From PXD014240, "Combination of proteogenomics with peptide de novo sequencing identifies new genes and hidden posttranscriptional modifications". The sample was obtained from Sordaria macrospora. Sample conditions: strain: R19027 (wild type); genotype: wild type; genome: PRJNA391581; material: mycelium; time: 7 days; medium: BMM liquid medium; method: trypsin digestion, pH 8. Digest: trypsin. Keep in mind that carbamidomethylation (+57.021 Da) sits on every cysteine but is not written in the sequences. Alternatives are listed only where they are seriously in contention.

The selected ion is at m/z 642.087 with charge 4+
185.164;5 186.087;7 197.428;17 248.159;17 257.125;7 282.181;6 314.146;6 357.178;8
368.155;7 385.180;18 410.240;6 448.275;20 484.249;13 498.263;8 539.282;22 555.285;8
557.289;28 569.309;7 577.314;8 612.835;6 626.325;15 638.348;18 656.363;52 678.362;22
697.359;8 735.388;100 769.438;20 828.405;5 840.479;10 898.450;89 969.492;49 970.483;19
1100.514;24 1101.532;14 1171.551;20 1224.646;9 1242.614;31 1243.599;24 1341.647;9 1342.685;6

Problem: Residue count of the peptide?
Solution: The peptide has 27 residues.

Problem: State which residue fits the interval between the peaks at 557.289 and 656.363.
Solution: A gap of 99.074 fits valine (V), residue mass 99.068.

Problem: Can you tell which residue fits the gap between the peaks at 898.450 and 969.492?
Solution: Measured gap 71.042 versus residue mass 71.037: a match to alanine (A).

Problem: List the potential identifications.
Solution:
1) VGAESIVLAGGAQAVAAMAYGTESITK (99%)

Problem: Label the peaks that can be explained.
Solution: y7 at 735.39, y8 at 898.45, b7 at 656.36, y9 at 969.49, y12 at 1242.61, b6 at 557.29, y10 at 1100.51, y6 at 678.36, b6-H2O at 539.28, b8 at 769.44, y11 at 1171.55, y4 at 448.28, b7-H2O at 638.35, y2 at 248.16, b9 at 840.48, y13 at 1341.65, b14 at 1224.65, y5 at 577.31, b4 at 357.18, internal-GAQ at 257.13, internal-AGG at 186.09, internal-GGAQ at 314.15

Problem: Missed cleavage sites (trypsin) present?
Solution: The peptide contains none.

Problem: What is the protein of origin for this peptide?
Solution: Histidine biosynthesis trifunctional protein (SMACR_02870, A0A8S8ZWA6), residues 609 to 635.